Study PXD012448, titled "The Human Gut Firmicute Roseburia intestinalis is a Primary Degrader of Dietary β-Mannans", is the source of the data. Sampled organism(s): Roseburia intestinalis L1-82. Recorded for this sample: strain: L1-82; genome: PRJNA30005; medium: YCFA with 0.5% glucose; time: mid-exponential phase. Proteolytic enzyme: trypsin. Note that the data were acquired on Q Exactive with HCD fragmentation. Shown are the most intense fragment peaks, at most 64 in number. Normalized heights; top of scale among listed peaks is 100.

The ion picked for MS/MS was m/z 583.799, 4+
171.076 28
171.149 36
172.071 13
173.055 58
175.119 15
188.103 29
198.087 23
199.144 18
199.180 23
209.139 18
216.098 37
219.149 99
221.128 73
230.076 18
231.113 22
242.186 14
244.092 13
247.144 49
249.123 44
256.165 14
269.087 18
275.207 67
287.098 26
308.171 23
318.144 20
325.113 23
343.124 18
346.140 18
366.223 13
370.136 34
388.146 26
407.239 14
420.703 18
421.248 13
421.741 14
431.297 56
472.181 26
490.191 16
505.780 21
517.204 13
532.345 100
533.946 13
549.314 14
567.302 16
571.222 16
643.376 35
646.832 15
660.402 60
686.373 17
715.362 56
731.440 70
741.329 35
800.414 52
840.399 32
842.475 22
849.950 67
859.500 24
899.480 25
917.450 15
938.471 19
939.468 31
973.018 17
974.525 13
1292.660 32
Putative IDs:
#1 GDNTFVVGIHGNFDQAQTGVKK	0.99
Chemical formula: C102H158N30O33
Calculated monoisotopic mass: 2331.1608 Da
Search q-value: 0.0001
Protein match: Threonine synthase (thrC, C7GDG6)
Organism: Roseburia intestinalis
Precursor neutral mass: 2331.167 Da
Order not shown by the fragments: G1-D2, G8-I9, G11-F13, G19-V20
Interpreted peaks: y5 = 532.35, int. FV-CO = 219.15, int. TF-CO = 221.13, y7 = 731.44, y2 = 275.21, y16^2 = 849.95, y6 = 660.40, b2 = 173.06, y13^2 = 715.36, y4 = 431.30, y15^2 = 800.41, int. FV = 247.14, int. TF = 249.12, int. NT = 216.10, int. VV-CO = 171.15, y6-NH3 = 643.38, b4-H2O = 370.14, y12 = 1292.66, int. NT-CO = 188.10, b3 = 287.10, b4 = 388.15, y17^2 = 899.48, y8 = 859.50, int. GIH = 308.17, int. NT-H2O = 198.09, y8-NH3 = 842.48, int. TF-H2O = 231.11, int. VV = 199.14, int. DN = 230.08, b3-H2O = 269.09, y18^2 = 973.02, y12^2 = 646.83, int. VVG = 256.17, int. VGIH = 407.24, y8-NH3^2 = 421.74, y15^3 = 533.95, y9 = 974.53, int. GN = 172.07, b5-H2O = 517.20, y7^2 = 366.22, int. DQ = 244.09, y8-H2O^2 = 421.25